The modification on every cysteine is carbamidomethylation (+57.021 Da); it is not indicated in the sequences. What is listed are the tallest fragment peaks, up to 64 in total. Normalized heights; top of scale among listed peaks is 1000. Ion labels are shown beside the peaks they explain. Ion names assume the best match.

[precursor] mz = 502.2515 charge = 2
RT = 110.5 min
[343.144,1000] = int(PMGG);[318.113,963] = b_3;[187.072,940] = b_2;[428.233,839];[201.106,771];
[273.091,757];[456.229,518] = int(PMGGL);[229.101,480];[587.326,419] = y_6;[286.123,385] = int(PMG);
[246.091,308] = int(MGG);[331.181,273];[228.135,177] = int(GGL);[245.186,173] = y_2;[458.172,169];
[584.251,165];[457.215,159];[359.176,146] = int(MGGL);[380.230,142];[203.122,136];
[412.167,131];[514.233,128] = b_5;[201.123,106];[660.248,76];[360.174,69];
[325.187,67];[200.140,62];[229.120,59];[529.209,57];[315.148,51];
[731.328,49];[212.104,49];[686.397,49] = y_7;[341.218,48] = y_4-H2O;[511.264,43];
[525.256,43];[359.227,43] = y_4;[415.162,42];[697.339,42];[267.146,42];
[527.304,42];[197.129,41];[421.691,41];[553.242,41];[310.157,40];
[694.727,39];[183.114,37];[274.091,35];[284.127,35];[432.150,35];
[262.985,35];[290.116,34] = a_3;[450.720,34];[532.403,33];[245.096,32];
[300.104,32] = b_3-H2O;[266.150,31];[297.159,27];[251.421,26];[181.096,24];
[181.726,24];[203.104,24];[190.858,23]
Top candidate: DAMVPMGGLL - 99%
Mods: none
Elemental formula: C43H74N10O13S2
Calculated mass: 1002.4878 Da
Error: +0.6 ppm
Explained intensity: 49%
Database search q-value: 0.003
Residues whose order the peaks leave open: D1-A2

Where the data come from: Enzymatic digestion was performed using trypsin. Note that the data were acquired on Q Exactive with HCD fragmentation.